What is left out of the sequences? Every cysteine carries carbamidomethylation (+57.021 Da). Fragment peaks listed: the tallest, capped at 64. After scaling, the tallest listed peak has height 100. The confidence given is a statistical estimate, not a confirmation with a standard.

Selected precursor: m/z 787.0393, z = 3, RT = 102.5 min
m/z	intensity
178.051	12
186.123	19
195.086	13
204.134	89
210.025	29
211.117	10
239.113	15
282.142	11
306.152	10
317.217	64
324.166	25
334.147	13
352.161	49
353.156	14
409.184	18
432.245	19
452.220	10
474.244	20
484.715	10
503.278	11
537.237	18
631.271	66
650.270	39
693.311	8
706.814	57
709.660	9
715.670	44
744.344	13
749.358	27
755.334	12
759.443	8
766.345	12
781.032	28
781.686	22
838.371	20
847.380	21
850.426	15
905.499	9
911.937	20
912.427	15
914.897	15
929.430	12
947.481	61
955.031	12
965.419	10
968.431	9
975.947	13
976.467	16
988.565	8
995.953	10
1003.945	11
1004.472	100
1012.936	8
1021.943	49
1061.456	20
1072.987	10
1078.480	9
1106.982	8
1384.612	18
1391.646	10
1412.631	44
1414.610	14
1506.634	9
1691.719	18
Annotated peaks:
| m/z | ion |
|---|---|
| 452.220 | b4 |
| 474.244 | y8++ |
| 503.278 | y4 |
| 706.814 | b12++ |
| 755.334 | b13++ |
| 781.032 | parent-H2O+++ |
| 850.426 | y7 |
| 947.481 | y8 |
| 1106.982 | b19++ |
| 1384.612 | a12 |
| 1412.631 | b12 |
Candidate: KAHN(deam)IEDDSRMNPEFADQIK
Certainty: weak
Other contenders: KAHNIEDDSRMN(deam)PEFADQIK, very weak
Measured neutral mass: 2358.096 Da

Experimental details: The study covers Homo sapiens and Mus musculus. The peptides come from proteins digested with trypsin. Instrument = Q Exactive.